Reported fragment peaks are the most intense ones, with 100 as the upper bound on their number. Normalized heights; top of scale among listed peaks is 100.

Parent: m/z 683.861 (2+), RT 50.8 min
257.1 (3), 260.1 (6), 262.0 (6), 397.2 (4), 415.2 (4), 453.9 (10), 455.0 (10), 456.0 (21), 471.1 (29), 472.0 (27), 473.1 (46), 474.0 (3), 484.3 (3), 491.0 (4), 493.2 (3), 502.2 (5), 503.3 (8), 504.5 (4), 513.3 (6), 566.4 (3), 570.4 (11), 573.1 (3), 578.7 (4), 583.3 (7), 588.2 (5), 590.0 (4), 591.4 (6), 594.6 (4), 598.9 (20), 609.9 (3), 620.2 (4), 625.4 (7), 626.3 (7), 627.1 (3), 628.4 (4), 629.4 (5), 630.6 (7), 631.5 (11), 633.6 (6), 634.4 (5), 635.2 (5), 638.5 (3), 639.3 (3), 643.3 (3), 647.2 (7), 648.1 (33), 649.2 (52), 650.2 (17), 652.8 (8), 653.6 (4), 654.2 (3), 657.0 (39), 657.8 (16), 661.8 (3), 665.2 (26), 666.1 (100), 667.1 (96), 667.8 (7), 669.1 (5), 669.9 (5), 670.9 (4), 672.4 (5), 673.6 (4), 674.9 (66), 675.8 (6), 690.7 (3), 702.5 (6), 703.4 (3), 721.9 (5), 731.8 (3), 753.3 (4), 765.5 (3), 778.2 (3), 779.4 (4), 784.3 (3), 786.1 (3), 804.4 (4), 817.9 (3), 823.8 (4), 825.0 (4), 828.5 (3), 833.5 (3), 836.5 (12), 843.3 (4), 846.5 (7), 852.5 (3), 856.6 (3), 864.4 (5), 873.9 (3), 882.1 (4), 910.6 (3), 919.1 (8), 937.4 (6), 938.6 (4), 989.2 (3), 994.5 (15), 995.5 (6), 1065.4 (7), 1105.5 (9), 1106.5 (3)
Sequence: VAMAGTGLYQLSR - 99%
Modified residues: none
Formula: C59H99N17O18S
Share of listed intensity explained: 18%
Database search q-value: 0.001
Specificity: one end was not made by the enzyme
Residues the ladder does not order: V1-A2, M3-A4, L8-Y9, Q10-L11, S12-R13
Peak assignments: 503.3: y4, 513.3: b6-18, 570.4: b7-18, 588.2: b7, 598.9: y11^2, 674.9: p-18^2, 779.4: y6, 836.5: y7, 846.5: b9-18, 864.4: b9, 937.4: y8, 938.6: y8 iso1, 994.5: y9, 995.5: y9 iso1, 1105.5: b11, 1106.5: b11 iso1

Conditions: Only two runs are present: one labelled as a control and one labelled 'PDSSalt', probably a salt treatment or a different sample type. Protease: trypsin. Dissociation method: CID. Fragment tolerance: 0.5 m/z.